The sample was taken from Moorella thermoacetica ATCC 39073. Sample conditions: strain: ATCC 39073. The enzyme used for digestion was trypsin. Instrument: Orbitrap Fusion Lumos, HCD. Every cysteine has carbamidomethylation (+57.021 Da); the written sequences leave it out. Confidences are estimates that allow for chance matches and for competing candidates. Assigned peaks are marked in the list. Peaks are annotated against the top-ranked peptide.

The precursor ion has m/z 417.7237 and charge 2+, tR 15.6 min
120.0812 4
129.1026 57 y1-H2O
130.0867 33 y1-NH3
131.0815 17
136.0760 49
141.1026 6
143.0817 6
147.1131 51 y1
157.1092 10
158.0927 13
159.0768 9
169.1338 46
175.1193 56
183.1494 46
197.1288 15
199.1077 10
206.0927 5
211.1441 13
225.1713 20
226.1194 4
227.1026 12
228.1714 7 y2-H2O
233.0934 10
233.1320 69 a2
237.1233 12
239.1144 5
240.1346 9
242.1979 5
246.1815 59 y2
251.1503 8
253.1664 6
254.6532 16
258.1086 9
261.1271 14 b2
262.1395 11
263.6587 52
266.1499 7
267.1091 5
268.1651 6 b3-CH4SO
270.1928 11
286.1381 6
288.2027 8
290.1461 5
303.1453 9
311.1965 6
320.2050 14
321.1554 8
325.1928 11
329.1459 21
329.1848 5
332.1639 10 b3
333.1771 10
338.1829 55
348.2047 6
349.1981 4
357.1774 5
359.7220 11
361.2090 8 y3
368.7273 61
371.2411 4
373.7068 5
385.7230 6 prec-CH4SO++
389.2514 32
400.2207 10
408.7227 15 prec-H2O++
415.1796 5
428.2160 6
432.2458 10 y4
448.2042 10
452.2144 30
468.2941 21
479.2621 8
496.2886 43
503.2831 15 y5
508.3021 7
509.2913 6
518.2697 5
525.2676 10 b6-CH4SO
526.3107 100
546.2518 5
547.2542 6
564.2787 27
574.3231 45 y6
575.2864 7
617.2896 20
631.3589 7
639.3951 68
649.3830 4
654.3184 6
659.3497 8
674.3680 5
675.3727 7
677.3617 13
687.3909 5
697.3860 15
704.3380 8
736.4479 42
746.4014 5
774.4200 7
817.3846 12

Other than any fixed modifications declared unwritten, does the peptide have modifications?
Yes, modified as follows: oxidation on M1.

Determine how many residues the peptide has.
Its length is 8 residues.

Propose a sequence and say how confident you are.
M[+15.9949]IAAADVK
ID confidence: 99%
Also possible: nothing close
Further peaks fit a co-eluting peptide: VPLHTLR (2+), giving y1 175.1193, b2 197.1288, y2 288.2027, y3 389.2514, y4 526.3107, y5 639.3951, y6 736.4479